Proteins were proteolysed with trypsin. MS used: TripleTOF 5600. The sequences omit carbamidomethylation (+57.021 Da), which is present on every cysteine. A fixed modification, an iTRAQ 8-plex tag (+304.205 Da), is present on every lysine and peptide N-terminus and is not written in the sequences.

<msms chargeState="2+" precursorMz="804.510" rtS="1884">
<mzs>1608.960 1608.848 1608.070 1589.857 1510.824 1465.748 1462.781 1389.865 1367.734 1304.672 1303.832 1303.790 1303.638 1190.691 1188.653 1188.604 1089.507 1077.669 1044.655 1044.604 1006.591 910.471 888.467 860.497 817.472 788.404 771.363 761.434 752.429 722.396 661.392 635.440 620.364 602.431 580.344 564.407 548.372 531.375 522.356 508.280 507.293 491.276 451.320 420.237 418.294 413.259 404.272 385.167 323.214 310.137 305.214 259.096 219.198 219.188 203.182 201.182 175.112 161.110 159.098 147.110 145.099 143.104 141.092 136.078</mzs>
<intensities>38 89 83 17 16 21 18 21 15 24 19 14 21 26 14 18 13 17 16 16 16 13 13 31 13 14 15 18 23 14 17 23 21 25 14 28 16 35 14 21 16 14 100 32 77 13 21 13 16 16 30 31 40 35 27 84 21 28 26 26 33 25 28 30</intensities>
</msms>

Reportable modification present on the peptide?
No, there is none to report.

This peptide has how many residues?
It has 9 residues.

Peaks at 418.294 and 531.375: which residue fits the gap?
The residue mass of leucine or isoleucine (L/I) is 113.084, which matches the gap of 113.081.

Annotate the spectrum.
451.320 -> y1, 564.407 -> y2, 635.440 -> y3, 1006.591 -> y6, 418.294 -> b1, 531.375 -> b2, 860.497 -> b5, 1044.604 -> b7

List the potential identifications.
  LLAEEIAIK (confident, 99%)

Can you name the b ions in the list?
b1, b2, b5 and b7.